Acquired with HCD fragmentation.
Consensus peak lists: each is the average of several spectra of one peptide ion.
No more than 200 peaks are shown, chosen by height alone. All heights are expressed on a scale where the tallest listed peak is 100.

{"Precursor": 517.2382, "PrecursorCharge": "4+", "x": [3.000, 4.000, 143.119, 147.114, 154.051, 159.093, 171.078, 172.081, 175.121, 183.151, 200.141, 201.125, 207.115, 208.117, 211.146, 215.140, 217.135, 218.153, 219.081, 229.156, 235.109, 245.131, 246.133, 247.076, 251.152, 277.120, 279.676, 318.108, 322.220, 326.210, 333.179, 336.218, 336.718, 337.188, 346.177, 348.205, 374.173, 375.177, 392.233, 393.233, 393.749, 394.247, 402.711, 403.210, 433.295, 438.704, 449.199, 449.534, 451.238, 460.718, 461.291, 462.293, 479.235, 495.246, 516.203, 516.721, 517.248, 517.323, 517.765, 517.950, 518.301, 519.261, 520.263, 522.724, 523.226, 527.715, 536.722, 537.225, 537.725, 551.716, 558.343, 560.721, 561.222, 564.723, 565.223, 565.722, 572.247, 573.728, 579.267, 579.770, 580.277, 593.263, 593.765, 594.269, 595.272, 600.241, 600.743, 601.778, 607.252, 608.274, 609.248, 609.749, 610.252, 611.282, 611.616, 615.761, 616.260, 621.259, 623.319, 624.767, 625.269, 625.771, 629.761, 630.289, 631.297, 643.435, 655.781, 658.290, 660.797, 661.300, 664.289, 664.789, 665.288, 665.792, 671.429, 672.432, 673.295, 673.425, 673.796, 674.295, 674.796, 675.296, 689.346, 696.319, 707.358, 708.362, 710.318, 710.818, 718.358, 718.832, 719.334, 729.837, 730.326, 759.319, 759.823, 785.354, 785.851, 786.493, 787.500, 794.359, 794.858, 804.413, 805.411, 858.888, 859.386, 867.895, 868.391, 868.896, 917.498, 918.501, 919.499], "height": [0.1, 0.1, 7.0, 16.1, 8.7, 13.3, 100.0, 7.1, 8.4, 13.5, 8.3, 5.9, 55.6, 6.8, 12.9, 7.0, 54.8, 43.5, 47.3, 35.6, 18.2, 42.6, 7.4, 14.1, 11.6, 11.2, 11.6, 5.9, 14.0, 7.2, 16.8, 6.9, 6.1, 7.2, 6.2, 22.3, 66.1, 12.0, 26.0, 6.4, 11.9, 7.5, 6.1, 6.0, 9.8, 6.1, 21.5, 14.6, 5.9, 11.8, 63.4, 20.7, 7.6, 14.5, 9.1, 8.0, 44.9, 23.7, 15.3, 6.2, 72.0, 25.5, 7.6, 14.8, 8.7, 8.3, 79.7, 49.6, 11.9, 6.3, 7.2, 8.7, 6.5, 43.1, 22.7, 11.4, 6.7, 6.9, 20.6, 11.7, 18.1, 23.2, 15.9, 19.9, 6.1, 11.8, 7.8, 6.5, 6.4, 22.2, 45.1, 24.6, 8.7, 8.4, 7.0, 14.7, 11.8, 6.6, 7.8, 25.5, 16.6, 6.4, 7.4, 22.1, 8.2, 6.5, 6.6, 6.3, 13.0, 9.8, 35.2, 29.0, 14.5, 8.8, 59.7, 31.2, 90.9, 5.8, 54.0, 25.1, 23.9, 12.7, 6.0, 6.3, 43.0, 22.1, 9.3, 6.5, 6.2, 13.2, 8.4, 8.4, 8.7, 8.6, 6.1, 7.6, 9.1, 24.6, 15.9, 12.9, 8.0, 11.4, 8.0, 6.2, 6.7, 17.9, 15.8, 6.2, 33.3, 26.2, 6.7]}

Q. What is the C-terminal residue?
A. Lysine (K).

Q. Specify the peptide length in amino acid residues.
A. The peptide has 17 residues.

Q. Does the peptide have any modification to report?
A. Yes. Mods: a potassium ion in place of a proton on E9.

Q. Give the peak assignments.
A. 147.114 -> y1 +K | 218.153 -> y2 +A | 333.179 -> y3 +D | 519.261 -> y4 +W | 718.358 -> y6 +AQ | 624.767 -> y10^2 | 673.295 -> y11^2 +P | 729.837 -> y12^2 +I | 794.359 -> y13^2 +E | 867.895 -> y14^2 +F | 235.109 -> b2 +YA | 479.235 -> b4 +PF | 608.274 -> b5 +E | 200.141 -> y2-H2O | 201.125 -> y2-NH3 | 630.289 -> y5-NH3 | 572.247 -> y9-H2O^2 | 615.761 -> y10-H2O^2 | 664.289 -> y11-H2O^2 | 785.354 -> y13-H2O^2 | 785.851 -> y13-NH3^2 | 858.888 -> y14-H2O^2 | 207.115 -> a2 | 451.238 -> a4 | 580.277 -> a5 | 517.248 -> parent^4 | 374.173 -> int PFE | 159.093 -> imm. W | 208.117 -> a2 iso1 | 375.177 -> int PFE iso1 | 520.263 -> y4 iso1 | 616.260 -> y10-H2O^2 iso1 | 625.269 -> y10^2 iso1 | 625.771 -> y10^2 iso2 | 631.297 -> y5-NH3 iso1 | 664.789 -> y11-H2O^2 iso1 | 665.288 -> y11-H2O^2 iso2 | 665.792 -> y11-H2O^2 iso3 | 673.796 -> y11^2 iso1 | 674.295 -> y11^2 iso2 | 674.796 -> y11^2 iso3 | 794.858 -> y13^2 iso1 | 859.386 -> y14-H2O^2 iso1 | 868.391 -> y14^2 iso1 | 868.896 -> y14^2 iso2

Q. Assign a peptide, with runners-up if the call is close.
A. YAPFEIPSEIYAQWDAK, carrying a potassium ion in place of a proton (+37.956 Da) at an undetermined site
Confidence in the match: 99%